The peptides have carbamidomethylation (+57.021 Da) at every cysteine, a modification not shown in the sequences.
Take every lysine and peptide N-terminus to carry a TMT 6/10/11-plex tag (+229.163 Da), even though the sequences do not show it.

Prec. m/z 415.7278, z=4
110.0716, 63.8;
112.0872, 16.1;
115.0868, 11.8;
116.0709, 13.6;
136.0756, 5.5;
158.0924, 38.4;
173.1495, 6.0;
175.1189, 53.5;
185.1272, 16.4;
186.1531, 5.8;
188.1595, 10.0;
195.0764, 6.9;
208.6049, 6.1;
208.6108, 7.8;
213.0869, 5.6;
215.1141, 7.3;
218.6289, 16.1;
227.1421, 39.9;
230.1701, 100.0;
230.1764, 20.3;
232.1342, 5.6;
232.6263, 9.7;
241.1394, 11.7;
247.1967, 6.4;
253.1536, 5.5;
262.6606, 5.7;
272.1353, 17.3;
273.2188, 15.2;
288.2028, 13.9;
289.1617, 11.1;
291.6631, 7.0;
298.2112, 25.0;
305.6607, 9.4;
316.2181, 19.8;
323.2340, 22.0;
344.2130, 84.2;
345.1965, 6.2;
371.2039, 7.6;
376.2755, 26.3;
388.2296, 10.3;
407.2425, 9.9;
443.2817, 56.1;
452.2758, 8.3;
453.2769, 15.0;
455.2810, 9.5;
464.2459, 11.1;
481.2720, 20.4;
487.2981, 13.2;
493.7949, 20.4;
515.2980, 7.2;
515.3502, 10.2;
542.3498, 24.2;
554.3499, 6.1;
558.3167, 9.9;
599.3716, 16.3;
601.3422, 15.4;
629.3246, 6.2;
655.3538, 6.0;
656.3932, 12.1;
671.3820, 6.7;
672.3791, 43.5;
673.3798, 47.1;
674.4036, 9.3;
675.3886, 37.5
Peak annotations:
- 376.2755: y1 +K
- 323.2340: y3^2 +IR
- 452.2758: y5^2 +EE
- 344.2130: b1 +N
- 481.2720: b2 +H
- 241.1394: b2^2
- 305.6607: b3^2 +E
- 515.3502: y2-NH3
- 464.2459: b2-NH3
- 232.1342: b2-H2O^2
- 232.6263: b2-NH3^2
- 316.2181: a1
- 453.2769: a2
- 110.0716: imm. H
- 112.0872: imm. R-NH3
- 230.1701: tag ion
Peptide candidates:
  NHEM[+15.9949]EEIRK (99%)
Chemical formula: C64[13C]8H120N18[15N]2O22S
Backbone bonds with an ion: 6 of 8
Protein: Structural maintenance of chromosomes protein 1A (SMC1A, Q14683)
Position in protein: 888-896
Species: Homo sapiens
Observed mass: 1658.882 Da

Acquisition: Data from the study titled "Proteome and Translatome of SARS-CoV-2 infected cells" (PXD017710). The sample is from Homo sapiens. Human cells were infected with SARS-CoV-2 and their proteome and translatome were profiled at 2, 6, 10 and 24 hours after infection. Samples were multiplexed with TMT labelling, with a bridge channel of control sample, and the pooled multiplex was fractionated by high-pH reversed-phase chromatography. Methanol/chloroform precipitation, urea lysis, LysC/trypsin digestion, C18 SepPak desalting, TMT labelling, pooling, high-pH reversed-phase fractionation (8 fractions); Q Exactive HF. Sample details: run type: fraction series; material: cells; fraction: 3. Proteins were digested with trypsin. The peptide ions were fragmented by HCD; the mass spectrometer was Q Exactive HF.